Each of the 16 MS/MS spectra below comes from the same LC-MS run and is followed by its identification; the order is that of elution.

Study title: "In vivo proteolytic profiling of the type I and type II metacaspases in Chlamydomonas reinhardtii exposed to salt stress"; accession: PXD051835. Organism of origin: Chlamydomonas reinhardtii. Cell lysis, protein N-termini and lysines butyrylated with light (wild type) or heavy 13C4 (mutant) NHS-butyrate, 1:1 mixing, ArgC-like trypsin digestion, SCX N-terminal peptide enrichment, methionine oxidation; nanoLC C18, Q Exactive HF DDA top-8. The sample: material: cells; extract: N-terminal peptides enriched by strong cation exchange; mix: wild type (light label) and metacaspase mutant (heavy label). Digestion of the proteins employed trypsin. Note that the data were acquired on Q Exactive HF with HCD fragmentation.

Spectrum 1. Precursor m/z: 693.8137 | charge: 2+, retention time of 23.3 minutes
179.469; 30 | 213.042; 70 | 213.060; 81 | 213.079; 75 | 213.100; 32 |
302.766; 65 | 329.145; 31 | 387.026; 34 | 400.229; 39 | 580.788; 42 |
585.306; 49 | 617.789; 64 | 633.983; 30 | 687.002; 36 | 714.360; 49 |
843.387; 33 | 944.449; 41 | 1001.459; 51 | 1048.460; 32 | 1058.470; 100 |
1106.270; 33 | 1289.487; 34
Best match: AGAEGGTEEGGAGAPR
Certainty: 90%
Monoisotopic mass: 1385.6171 Da | Mass error: -3.1 ppm | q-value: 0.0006
Peak labels:
b4: 329.145
y4: 400.229
y7: 585.306
y8: 714.360
y9: 843.387
y10: 944.449
y11: 1001.459
y12: 1058.470

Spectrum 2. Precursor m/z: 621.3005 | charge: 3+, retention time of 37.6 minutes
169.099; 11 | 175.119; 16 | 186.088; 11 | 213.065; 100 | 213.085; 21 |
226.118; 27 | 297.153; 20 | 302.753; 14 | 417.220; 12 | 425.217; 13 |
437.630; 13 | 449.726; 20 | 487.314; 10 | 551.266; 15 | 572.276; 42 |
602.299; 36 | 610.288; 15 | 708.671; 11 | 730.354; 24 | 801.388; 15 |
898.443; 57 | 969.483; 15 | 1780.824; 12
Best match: [-17.0265]-QTAPQAQGQAPAQGQGQGR
Certainty: 90%
Monoisotopic mass: 1860.8827 Da | Mass error: -1.6 ppm | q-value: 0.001
Peak labels:
y1: 175.119
int. QG: 186.088
b2: 213.085
int. PQ: 226.118
int. APQ: 297.153
y4: 417.220
y9++: 449.726
y6: 602.299
int. PQAQGQ: 610.288
y7: 730.354
y8: 801.388
y9: 898.443
y10: 969.483

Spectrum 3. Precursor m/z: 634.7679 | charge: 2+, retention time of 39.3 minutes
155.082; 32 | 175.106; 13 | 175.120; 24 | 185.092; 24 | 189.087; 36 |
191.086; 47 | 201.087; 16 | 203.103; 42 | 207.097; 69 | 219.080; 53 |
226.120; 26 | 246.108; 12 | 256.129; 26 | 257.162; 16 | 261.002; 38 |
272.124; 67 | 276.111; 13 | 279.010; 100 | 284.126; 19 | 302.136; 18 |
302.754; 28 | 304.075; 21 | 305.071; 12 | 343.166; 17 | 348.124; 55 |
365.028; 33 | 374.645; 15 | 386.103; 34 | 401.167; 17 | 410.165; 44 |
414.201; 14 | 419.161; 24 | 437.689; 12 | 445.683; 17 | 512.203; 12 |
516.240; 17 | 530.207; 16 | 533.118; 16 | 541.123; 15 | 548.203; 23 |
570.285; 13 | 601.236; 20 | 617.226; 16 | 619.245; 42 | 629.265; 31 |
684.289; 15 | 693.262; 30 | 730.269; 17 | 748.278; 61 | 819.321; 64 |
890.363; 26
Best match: M[+15.9949]AEAEAEAAATTS
Certainty: 99%
Monoisotopic mass: 1267.5238 Da | Mass error: -2.0 ppm | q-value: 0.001
Peak labels:
b2-CH4SO: 155.082
y2-H2O: 189.087
a2: 191.086
y2: 207.097
b2: 219.080
int. AEA: 272.124
b3-CH4SO: 284.126
b3: 348.124
int. AEAE: 401.167
b4: 419.161
b5: 548.203
b6-H2O: 601.236
b6: 619.245
b7-CH4SO: 684.289
b7-H2O: 730.269
b7: 748.278
b8: 819.321
b9: 890.363

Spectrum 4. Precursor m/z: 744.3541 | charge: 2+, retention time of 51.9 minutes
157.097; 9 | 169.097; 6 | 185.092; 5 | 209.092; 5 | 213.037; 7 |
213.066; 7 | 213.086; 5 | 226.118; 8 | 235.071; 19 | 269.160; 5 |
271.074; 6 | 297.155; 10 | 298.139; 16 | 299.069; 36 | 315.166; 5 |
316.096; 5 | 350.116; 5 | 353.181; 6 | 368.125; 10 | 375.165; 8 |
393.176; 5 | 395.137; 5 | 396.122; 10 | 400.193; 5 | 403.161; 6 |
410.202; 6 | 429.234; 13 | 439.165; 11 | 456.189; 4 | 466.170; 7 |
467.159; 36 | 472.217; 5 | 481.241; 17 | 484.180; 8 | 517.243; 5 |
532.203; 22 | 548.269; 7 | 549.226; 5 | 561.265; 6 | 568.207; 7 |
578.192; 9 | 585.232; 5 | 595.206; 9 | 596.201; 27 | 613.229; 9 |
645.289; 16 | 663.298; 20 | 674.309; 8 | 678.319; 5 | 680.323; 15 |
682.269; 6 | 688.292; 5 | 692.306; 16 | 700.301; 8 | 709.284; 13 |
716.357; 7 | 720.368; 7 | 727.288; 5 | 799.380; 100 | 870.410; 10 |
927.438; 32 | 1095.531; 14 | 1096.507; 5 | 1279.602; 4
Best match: [-17.0265]-QPPSPAGAPGGAGGGGGGR
Certainty: 90%
Monoisotopic mass: 1486.6913 Da | Mass error: +1.6 ppm | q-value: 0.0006
Peak labels:
b2: 209.092
int. PAG: 226.118
int. PAGA: 297.155
int. PSPA: 353.181
b4-H2O: 375.165
b4: 393.176
y11++: 400.193
int. PSPAG: 410.202
b5-H2O: 472.217
int. PSPAGA: 481.241
y7: 517.243
y15++: 548.269
b6: 561.265
y18-NH3++: 680.323
y11: 799.380
y12: 870.410
y13: 927.438
y15: 1095.531
y17: 1279.602

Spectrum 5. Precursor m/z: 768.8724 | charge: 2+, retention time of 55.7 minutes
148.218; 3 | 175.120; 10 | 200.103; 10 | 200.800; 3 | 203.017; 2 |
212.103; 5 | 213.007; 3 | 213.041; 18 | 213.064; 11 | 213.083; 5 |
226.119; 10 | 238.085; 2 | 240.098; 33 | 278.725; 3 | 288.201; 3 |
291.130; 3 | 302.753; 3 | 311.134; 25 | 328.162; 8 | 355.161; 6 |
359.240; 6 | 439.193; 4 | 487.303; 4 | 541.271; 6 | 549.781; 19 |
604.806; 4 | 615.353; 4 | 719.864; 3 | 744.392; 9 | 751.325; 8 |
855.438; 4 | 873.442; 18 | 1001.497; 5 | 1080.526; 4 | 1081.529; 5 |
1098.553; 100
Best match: [-17.0265]-QQAQPQEEQQALR
Certainty: 99%
Monoisotopic mass: 1535.7328 Da | Mass error: -1.7 ppm | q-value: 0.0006
Peak labels:
y1: 175.120
int. QA: 200.103
a2: 212.103
int. QP: 226.119
b2: 240.098
y2: 288.201
b3: 311.134
int. QAQ: 328.162
int. PQE: 355.161
y3: 359.240
b4: 439.193
y4: 487.303
y9-NH3++: 541.271
y9++: 549.781
y10-H2O++: 604.806
y5: 615.353
y6: 744.392
y7-H2O: 855.438
y7: 873.442
y8: 1001.497
y9-NH3: 1081.529
y9: 1098.553

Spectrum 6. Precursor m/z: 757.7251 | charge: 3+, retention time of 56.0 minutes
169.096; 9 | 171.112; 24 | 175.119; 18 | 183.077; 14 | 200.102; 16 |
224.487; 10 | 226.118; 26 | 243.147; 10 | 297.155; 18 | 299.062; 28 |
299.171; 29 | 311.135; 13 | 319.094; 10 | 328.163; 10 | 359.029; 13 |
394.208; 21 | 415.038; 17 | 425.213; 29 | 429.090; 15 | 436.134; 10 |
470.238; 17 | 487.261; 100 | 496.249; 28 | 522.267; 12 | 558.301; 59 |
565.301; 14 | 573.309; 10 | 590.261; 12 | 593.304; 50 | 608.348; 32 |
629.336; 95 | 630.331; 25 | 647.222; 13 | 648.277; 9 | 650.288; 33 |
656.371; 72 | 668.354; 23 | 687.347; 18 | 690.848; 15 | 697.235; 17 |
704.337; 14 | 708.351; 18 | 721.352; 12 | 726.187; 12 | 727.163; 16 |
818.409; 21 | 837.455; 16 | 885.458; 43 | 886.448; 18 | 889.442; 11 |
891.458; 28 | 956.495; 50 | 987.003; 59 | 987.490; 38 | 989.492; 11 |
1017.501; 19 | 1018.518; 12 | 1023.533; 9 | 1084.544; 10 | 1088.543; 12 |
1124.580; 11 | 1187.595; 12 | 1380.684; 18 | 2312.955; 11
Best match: AVQPPAQQAPQAQAQQAAPASGR
Certainty: 90%
Monoisotopic mass: 2270.1516 Da | Mass error: +0.8 ppm | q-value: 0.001
Peak labels:
b2: 171.112
y1: 175.119
int. PAQ: 297.155
b3: 299.171
int. AQQ: 328.163
int. QPPA: 394.208
int. PAQQ: 425.213
y5-NH3: 470.238
y5: 487.261
int. PAQQA: 496.249
int. PPAQQ: 522.267
y6: 558.301
int. PPAQQA: 593.304
y7: 629.336
y14++: 690.848
y9: 885.458
b9: 891.458
y10: 956.495
y20++: 987.003
y11: 1084.544
b12: 1187.595
y14: 1380.684

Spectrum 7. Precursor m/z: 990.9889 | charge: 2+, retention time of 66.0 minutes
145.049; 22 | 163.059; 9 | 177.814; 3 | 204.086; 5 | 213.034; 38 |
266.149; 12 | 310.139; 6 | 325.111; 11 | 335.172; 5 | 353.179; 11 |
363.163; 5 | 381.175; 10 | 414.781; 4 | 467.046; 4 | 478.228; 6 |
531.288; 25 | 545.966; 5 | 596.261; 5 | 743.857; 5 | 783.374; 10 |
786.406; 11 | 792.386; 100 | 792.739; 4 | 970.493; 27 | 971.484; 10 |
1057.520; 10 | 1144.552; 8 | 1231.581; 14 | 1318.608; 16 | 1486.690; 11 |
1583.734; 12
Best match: QPTAPPASSSSPSPSAPASTR
Certainty: 90%
Monoisotopic mass: 1979.9548 Da | Mass error: +4.2 ppm | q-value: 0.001
Peak labels:
int. APP: 266.149
b3-NH3: 310.139
int. PPAS: 353.179
b4-NH3: 381.175
b5-NH3: 478.228
y5: 531.288
y16++: 743.857
y17-H2O++: 783.374
y8: 786.406
y17++: 792.386
y10: 970.493
y11: 1057.520
y12: 1144.552
y13: 1231.581
y14: 1318.608
y16: 1486.690
y17: 1583.734

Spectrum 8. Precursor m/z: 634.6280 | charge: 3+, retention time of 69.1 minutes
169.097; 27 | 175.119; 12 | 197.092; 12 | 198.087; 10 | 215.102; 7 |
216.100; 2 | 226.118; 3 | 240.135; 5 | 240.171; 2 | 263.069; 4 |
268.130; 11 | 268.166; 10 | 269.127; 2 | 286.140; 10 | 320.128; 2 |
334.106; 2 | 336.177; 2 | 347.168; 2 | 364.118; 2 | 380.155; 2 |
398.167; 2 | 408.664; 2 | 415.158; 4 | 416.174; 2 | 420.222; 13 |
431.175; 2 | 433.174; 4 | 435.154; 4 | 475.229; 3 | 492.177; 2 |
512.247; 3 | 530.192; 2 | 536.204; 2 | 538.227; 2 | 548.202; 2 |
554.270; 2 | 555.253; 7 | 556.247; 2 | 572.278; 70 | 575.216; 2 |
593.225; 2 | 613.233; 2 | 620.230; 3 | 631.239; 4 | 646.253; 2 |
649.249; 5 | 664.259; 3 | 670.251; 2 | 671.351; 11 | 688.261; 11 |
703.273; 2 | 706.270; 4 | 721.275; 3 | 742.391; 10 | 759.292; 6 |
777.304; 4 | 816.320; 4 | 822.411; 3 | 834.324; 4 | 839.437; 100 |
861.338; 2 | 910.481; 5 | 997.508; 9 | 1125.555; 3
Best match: [+42.0106]-ATAM[+15.9949]DTGAGASAPAVPQGDR
Certainty: 99%
Monoisotopic mass: 1900.8585 Da | Mass error: +1.9 ppm | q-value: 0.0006
Peak labels:
int. AP: 169.097
y1: 175.119
b2-H2O: 197.092
int. GAS-H2O: 198.087
b2: 215.102
int. GAS: 216.100
int. PQ: 226.118
int. APA: 240.135
int. M[+15.9949]D: 263.069
b3-H2O: 268.130
int. PAV: 268.166
b3: 286.140
int. TAM[+15.9949]: 320.128
int. AM[+15.9949]D: 334.106
y6++: 336.177
y3: 347.168
int. M[+15.9949]DT: 364.118
int. PQGD: 398.167
y8++: 420.222
b4: 433.174
int. TAM[+15.9949]D: 435.154
y4: 475.229
b5-H2O: 530.192
b5: 548.202
y5-H2O: 554.270
y5-NH3: 555.253
y5: 572.278
b6-H2O: 631.239
b6: 649.249
y6: 671.351
b7-H2O: 688.261
b7: 706.270
y7: 742.391
b8-H2O: 759.292
b8: 777.304
b9-H2O: 816.320
y8-NH3: 822.411
b9: 834.324
y8: 839.437
y9: 910.481
y10: 997.508
y12: 1125.555

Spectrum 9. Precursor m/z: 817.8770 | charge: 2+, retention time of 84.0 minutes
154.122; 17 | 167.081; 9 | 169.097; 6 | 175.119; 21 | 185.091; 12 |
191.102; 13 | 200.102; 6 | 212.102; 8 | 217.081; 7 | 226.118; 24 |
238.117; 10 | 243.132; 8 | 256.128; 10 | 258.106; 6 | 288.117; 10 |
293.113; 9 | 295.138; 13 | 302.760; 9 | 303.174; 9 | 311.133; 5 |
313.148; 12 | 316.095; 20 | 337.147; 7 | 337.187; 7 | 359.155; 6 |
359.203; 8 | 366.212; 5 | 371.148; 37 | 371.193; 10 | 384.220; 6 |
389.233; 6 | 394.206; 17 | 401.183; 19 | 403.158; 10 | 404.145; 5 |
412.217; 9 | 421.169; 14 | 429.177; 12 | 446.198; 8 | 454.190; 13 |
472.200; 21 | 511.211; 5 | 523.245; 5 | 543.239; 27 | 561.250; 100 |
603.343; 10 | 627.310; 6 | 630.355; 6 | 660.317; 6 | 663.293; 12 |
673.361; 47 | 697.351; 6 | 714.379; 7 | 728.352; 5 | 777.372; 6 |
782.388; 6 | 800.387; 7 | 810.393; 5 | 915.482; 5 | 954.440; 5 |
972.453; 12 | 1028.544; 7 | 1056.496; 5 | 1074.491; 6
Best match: LEQYEPQSVPSADTA
Certainty: 90%
Monoisotopic mass: 1633.7471 Da | Mass error: -4.7 ppm | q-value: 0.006
Peak labels:
y2: 191.102
int. PSA-H2O: 238.117
b2: 243.132
int. PSA: 256.128
y3-H2O: 288.117
int. PQS-H2O: 295.138
int. PQS: 313.148
y4-H2O: 359.155
b3: 371.193
int. EQY-H2O: 403.158
int. PQSV: 412.217
int. EQY: 421.169
int. PSADT: 472.200
y6-H2O: 543.239
y6: 561.250
y7: 660.317
b5: 663.293
y10-H2O: 954.440
y10: 972.453
b9-H2O: 1056.496
b9: 1074.491

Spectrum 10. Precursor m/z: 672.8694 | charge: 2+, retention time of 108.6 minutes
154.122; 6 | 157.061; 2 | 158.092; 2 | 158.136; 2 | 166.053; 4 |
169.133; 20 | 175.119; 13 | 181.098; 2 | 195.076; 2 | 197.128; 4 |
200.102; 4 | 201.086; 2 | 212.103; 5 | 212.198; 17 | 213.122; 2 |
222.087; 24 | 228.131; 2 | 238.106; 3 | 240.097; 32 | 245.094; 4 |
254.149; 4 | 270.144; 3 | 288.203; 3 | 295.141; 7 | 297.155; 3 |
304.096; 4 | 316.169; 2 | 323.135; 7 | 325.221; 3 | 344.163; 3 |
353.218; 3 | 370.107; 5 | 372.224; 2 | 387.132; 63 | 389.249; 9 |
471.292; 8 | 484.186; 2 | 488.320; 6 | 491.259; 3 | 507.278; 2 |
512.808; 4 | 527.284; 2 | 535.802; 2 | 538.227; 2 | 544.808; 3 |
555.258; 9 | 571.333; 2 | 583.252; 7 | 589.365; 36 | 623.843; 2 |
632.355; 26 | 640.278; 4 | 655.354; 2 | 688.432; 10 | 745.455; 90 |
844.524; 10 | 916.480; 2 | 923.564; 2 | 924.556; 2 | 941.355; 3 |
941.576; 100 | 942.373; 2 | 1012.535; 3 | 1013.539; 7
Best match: QQM[+15.9949]PVGVTVTLR
Certainty: 99%
Monoisotopic mass: 1343.7231 Da | Mass error: +0.8 ppm | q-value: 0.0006
Peak labels:
y1-NH3: 158.092
int. PV-CO: 169.133
y1: 175.119
int. PV: 197.128
b2-NH3: 240.097
int. M[+15.9949]P: 245.094
int. PVG: 254.149
y2: 288.203
int. M[+15.9949]PV: 344.163
int. PVGV: 353.218
y3-NH3: 372.224
b3-NH3: 387.132
y3: 389.249
y9++: 471.292
b4-NH3: 484.186
y4: 488.320
y10-CH4SO++: 512.808
y10-H2O++: 535.802
y10++: 544.808
b5-NH3: 583.252
y5: 589.365
b6-NH3: 640.278
y6: 688.432
y7: 745.455
y8: 844.524
y9-H2O: 923.564
y9-NH3: 924.556
y9: 941.576

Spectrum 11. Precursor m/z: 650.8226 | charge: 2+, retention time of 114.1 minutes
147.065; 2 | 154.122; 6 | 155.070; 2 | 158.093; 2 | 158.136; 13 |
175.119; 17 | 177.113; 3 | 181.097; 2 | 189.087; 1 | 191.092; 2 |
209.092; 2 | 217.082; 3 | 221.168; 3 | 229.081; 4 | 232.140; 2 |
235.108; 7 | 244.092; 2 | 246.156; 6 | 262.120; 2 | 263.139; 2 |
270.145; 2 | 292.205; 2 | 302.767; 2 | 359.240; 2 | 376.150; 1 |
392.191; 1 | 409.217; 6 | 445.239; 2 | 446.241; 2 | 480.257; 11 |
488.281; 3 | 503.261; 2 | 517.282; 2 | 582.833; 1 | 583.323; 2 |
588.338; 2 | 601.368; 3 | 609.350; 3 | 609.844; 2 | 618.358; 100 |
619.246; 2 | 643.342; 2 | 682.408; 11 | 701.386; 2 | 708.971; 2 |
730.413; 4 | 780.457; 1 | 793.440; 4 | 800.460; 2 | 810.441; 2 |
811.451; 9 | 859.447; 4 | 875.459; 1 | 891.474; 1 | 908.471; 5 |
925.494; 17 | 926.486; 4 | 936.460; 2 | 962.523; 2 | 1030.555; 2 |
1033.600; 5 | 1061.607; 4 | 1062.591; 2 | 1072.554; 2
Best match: QPSEEELEALR
Certainty: 90%
Monoisotopic mass: 1299.6307 Da | Mass error: -0.0 ppm | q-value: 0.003
Peak labels:
y1-NH3: 158.093
y1: 175.119
b2-NH3: 209.092
y3: 359.240
y4: 488.281
y5: 601.368
y6: 730.413
y7: 859.447

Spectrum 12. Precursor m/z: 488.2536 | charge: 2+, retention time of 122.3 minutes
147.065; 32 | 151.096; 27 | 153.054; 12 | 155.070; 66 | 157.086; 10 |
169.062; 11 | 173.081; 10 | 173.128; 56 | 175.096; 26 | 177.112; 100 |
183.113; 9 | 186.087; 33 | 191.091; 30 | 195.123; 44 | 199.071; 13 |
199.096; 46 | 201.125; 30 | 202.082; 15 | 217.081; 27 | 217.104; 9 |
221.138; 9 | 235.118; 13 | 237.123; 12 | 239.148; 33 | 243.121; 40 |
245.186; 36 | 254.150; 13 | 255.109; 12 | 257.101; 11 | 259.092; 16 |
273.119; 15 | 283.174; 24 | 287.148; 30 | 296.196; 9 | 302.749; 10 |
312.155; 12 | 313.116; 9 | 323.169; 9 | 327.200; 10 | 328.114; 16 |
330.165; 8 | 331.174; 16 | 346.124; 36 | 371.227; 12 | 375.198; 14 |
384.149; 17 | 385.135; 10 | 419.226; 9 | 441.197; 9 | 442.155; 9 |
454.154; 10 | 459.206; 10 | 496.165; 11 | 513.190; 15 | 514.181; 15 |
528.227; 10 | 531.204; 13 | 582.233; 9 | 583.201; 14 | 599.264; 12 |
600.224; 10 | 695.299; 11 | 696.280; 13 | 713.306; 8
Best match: ANSEELSLI
Certainty: 90%
Monoisotopic mass: 974.4920 Da | Mass error: +0.6 ppm | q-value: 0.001
Peak labels:
b2-NH3: 169.062
b2: 186.087
y2: 245.186
b3-H2O: 255.109
b3: 273.119
b4-H2O: 384.149
b4-NH3: 385.135
b5-H2O: 513.190
b5-NH3: 514.181
b5: 531.204
b7-H2O: 713.306

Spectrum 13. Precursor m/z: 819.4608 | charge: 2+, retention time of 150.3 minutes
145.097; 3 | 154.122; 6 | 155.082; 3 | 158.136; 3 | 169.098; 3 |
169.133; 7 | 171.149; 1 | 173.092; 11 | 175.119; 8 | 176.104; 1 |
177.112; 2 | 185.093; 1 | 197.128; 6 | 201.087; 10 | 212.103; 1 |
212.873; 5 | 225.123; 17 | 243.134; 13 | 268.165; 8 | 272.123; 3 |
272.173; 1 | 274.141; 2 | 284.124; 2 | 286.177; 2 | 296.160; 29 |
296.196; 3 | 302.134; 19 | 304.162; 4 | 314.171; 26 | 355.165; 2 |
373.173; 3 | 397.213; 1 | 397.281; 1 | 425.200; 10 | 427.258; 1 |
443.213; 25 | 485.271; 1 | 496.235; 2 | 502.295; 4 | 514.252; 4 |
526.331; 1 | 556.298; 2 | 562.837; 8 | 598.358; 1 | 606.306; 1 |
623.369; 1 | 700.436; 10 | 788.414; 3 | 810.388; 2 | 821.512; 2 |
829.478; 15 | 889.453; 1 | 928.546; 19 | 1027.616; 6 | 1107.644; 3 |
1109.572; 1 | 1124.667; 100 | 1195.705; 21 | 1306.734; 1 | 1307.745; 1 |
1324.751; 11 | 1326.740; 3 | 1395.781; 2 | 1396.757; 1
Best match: ELAEAREGARLLGPR
Certainty: 90%
Monoisotopic mass: 1636.9009 Da | Mass error: +3.7 ppm | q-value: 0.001
Peak labels:
int. GP: 155.082
int. AE-CO: 173.092
y1: 175.119
int. AE: 201.087
b2-H2O: 225.123
b2: 243.134
int. LGP: 268.165
int. AEA: 272.123
y2: 272.173
a3: 286.177
b3-H2O: 296.160
b3: 314.171
b4-H2O: 425.200
b4: 443.213
b5-H2O: 496.235
b5: 514.252
y10++: 562.837
y11++: 598.358
y10-NH3: 1107.644
y10: 1124.667
y11: 1195.705
y12-H2O: 1306.734
y12-H2O isotope: 1307.745
y12: 1324.751
y13: 1395.781

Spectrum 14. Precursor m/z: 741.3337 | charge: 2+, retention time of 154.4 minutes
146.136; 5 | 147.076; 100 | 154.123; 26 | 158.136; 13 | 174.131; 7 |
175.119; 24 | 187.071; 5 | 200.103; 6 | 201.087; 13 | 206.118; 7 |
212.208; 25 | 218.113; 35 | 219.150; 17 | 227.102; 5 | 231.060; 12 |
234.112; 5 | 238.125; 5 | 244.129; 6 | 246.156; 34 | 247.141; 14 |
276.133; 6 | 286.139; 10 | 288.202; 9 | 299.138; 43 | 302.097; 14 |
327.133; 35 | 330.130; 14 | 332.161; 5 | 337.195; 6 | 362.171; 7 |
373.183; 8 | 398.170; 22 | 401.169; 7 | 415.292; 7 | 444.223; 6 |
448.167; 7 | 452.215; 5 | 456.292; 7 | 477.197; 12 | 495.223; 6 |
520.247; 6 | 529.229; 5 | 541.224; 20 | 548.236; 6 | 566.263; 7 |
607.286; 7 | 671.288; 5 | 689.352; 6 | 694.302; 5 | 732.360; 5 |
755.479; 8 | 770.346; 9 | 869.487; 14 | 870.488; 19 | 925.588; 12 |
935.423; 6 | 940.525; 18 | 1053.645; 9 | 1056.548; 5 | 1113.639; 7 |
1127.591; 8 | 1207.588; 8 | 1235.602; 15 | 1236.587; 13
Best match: YYAFGSVFVDDAQ
Certainty: 99%
Monoisotopic mass: 1480.6511 Da | Mass error: +1.2 ppm | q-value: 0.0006
Peak labels:
y1: 147.076
y2-H2O: 200.103
y2-NH3: 201.087
y2: 218.113
int. GSV: 244.129
int. AFG: 276.133
a2: 299.138
int. DDA: 302.097
b2: 327.133
int. VDD: 330.130
int. FVD: 362.171
b3: 398.170
int. VDDA: 401.169
y4: 448.167
int. FVDD: 477.197
y5-H2O: 529.229
y6: 694.302
b7-H2O: 770.346
b8: 935.423

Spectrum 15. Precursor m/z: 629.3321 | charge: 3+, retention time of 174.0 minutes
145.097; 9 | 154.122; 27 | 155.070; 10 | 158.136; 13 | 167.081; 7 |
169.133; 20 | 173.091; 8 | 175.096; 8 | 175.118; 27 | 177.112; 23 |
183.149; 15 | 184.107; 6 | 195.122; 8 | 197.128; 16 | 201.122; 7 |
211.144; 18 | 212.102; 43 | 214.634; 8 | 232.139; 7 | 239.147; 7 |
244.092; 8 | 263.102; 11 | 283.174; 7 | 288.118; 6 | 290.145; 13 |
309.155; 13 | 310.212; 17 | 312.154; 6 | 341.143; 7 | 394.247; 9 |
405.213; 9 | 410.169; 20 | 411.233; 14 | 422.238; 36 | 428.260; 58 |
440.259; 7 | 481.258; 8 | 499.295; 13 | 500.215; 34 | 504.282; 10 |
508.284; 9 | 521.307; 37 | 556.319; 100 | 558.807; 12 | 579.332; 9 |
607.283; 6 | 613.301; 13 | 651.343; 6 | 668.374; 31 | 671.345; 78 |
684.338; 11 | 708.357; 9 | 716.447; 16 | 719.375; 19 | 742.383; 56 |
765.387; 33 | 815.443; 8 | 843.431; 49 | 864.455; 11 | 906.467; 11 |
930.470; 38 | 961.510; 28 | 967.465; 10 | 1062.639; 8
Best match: PNPIVFFDITADGAPVGR
Certainty: 99%
Monoisotopic mass: 1884.9734 Da | Mass error: +0.6 ppm | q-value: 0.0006
Peak labels:
int. TA-CO: 145.097
int. PV-CO: 169.133
int. TA: 173.091
y1: 175.118
int. PI-CO: 183.149
a2: 184.107
int. PV: 197.128
int. PI: 211.144
b2: 212.102
y4++: 214.634
y2: 232.139
int. ADG: 244.092
int. FD: 263.102
int. TAD: 288.118
b3: 309.155
int. PIV: 310.212
int. DGAP: 341.143
b4-NH3: 405.213
int. FFD: 410.169
y4-NH3: 411.233
b4: 422.238
y4: 428.260
y5: 499.295
b5-NH3: 504.282
b5: 521.307
y6: 556.319
b6-NH3: 651.343
b6: 668.374
y7: 671.345
int. PIVFFD: 719.375
y8: 742.383
b7: 815.443
y9: 843.431
b8: 930.470

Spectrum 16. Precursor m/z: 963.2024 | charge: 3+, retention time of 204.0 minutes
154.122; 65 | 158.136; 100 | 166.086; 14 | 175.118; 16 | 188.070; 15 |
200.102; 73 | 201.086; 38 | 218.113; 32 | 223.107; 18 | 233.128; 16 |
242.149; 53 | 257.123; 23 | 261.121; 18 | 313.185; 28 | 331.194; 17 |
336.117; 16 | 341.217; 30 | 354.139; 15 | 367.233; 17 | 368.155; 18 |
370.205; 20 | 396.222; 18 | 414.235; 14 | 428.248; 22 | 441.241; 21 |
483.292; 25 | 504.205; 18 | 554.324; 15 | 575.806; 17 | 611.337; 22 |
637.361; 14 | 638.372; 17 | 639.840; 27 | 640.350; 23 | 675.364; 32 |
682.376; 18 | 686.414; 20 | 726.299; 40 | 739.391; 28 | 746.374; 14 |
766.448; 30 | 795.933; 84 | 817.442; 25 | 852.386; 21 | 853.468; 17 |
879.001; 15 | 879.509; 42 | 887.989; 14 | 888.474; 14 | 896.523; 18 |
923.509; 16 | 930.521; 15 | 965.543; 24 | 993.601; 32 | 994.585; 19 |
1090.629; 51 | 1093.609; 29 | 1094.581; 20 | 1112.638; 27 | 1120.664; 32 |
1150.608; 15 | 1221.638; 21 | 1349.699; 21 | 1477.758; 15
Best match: VLQSPLGAQAGAGAGAQLLAAVATAGLAQLQA
Certainty: 90%
Monoisotopic mass: 2886.5927 Da | Mass error: -2.5 ppm | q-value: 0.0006
Peak labels:
y2-H2O: 200.102
y2-NH3: 201.086
y2: 218.113
y3-H2O: 313.185
y3: 331.194
b3: 341.217
b4: 428.248
y4-H2O: 441.241
b6: 638.372
b8: 766.448
b10: 965.543
b12: 1093.609
b13: 1150.608
b14: 1221.638
b16: 1349.699
b17: 1477.758